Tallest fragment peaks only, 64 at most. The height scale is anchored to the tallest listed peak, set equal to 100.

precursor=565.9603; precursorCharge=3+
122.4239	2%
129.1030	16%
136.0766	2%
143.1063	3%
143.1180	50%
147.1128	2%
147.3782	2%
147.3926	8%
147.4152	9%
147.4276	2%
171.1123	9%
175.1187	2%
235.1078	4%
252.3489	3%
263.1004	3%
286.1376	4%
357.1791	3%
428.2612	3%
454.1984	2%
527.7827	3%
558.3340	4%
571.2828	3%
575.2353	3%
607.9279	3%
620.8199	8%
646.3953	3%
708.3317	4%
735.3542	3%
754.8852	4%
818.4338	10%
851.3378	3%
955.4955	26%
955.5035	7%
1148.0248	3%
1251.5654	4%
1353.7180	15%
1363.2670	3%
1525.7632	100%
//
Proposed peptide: AVGDLADVHGDNSGLKK (very strong, 99%)
Modifications: none | Elemental formula: C71H118N22O26 | Calculated mass: 1694.8588 Da | Matched intensity: 77% | Bonds covered: 9 of 16 | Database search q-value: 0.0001 | Stretches of unproven order: A1-V2, G3-D4, A6-D7, G10-D11, N12-S13, G14-K16
Matched peaks: 129.1030 = y1-H2O, 143.1180 = a2, 147.1128 = y1, 171.1123 = b2, 286.1376 = int(GDL), 357.1791 = int(GDLA), 527.7827 = y10^2, 620.8199 = y12^2, 646.3953 = y6, 754.8852 = y15-NH3^2, 818.4338 = y8, 955.4955 = y9, 1251.5654 = b13, 1353.7180 = y13, 1525.7632 = y15

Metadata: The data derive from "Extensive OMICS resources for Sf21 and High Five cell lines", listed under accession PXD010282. Species listed for the study: Spodoptera frugiperda and Trichoplusia ni. Sample conditions: strain: High Five; material: cells; extract: tryptic peptides, high pH reversed-phase prefractionated; method: MaxQuant Andromeda peak list, HCD FTMS. Digestion was done with trypsin. The peak lists were processed by MaxQuant, which moves fragments of known charge to their 1+ m/z.